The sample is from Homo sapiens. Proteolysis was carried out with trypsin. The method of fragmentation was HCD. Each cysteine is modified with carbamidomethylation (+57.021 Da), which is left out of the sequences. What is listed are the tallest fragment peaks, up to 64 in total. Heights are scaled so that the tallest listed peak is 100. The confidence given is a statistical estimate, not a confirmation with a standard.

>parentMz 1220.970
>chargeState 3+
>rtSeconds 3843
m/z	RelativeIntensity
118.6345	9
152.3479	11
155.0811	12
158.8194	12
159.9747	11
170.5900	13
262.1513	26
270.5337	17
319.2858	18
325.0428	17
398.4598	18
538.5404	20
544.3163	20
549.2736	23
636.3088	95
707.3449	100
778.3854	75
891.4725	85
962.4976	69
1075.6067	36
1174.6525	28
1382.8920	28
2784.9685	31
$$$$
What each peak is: 262.1513 (y_2 +SR) | 549.2736 (y_4 +WT) | 636.3088 (y_5 +S) | 707.3449 (y_6 +A) | 778.3854 (y_7 +A) | 891.4725 (y_8 +L) | 962.4976 (y_9 +A) | 1075.6067 (y_10 +L) | 1174.6525 (y_11 +V) | 155.0811 (internal PG)
Match: EYLAEIMFESFNVPGLYIAVQAVLALAASWTSR with an M+1 precursor
Match confidence: fair, 70%
Alternative assignments: EYLAEIMFESFN[Deamidated]VPGLYIAVQAVLALAASWTSR [speculative, 10%]; EYLAEIMFESFNVPGLYIAVQ[Deamidated]AVLALAASWTSR [speculative, 5%]
Source protein: Actin-related protein 3B (ACTR3B, Q9P1U1) | Protein's organism: Homo sapiens | Neutral mass: 3659.888 Da (M+1 peak)